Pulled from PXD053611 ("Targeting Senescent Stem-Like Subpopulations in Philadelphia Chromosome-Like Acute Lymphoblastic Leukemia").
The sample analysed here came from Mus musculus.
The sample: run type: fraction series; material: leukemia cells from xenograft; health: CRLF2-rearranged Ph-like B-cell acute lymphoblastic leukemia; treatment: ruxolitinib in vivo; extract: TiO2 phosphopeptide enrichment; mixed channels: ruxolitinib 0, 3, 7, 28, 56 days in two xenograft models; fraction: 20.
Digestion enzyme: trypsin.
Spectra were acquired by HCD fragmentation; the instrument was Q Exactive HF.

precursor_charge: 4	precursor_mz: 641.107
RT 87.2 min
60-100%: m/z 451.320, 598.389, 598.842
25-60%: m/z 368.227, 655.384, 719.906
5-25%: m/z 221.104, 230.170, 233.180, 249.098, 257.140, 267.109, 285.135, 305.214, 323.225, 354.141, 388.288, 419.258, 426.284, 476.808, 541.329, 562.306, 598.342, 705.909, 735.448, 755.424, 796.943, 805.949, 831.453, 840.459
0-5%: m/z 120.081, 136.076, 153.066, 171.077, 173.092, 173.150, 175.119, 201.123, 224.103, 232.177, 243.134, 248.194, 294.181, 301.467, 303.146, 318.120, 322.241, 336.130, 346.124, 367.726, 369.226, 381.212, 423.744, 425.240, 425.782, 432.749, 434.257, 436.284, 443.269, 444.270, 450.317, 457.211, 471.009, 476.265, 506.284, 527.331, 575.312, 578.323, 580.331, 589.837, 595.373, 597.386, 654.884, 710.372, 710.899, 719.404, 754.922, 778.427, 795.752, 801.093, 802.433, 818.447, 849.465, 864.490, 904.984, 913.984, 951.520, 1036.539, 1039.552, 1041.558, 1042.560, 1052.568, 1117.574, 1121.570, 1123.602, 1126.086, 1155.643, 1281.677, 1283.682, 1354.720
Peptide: (tmtpro)-NK(tmtpro)TEDLEATSEHFK(tmtpro)
Confidence in the match: 0.99
Modified residues: a TMTpro tag on the N-terminus, a TMTpro tag on K2 and a TMTpro tag on K14 | Calculated monoisotopic mass: 2560.3955 Da | Explained intensity: 72% | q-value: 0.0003 | Taxon: Mus musculus | Observed mass: 2560.399 Da | Residues whose order the peaks leave open: none
Interpreted peaks:
- F immonium, 120.08
- internal-AT, 173.09
- internal-LE, 243.13
- internal-EH-H2O, 249.10
- internal-HF-CO, 257.14
- internal-EH, 267.11
- internal-HF, 285.14
- whole tag, 305.21
- internal-SEH-H2O, 336.13
- internal-TED, 346.12
- internal-SEH, 354.14
- y3 2+, 368.23
- b1, 419.26
- y4-H2O 2+, 423.74
- b2 2+, 426.28
- y4 2+, 432.75
- y1, 451.32
- y5 2+, 476.27
- b3 2+, 476.81
- b4 2+, 541.33
- y7 2+, 562.31
- b5-H2O 2+, 589.84
- y2, 598.39
- b5 2+, 598.84
- b6 2+, 655.38
- b7-H2O 2+, 710.90
- b7 2+, 719.91
- y3, 735.45
- b8 2+, 755.42
- internal-K(tmtpro)TED, 778.43
- b9-H2O 2+, 796.94
- b9 2+, 805.95
- b10-H2O 2+, 840.46
- b10 2+, 849.47
- y4, 864.49
- b11-H2O 2+, 904.98
- b11 2+, 913.98
- y5, 951.52
- y6, 1052.57
- y7, 1123.60